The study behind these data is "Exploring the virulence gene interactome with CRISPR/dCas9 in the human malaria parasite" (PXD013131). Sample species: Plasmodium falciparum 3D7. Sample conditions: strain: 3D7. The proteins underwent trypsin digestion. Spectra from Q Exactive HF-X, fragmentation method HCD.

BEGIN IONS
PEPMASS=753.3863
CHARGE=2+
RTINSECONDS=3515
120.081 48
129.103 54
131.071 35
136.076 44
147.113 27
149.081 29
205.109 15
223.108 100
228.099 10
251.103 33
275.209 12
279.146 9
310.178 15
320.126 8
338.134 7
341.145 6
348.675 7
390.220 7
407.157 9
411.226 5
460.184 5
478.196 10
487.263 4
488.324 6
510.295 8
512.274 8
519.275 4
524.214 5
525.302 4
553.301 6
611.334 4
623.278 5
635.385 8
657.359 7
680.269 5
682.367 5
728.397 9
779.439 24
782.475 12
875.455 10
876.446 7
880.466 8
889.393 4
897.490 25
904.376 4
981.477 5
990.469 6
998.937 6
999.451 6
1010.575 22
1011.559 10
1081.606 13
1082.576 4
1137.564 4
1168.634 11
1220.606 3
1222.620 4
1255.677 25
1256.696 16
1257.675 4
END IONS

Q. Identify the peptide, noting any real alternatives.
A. SYSSAIDFFNVKK (0.99)

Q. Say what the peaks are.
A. {"a2": 223.108, "y1-H2O": 129.103, "imm(F)": 120.081, "imm(Y)": 136.076, "b2": 251.103, "y1": 147.113, "y11": 1255.677, "y7": 897.490, "y8": 1010.575, "y9": 1081.606, "y2": 275.209, "y10": 1168.634, "b5-H2O": 478.196, "b4-H2O": 407.157, "b3-H2O": 320.126, "y5": 635.385, "y7-NH3": 880.466, "b3": 338.134, "y4": 488.324, "int(DFFN)": 524.214}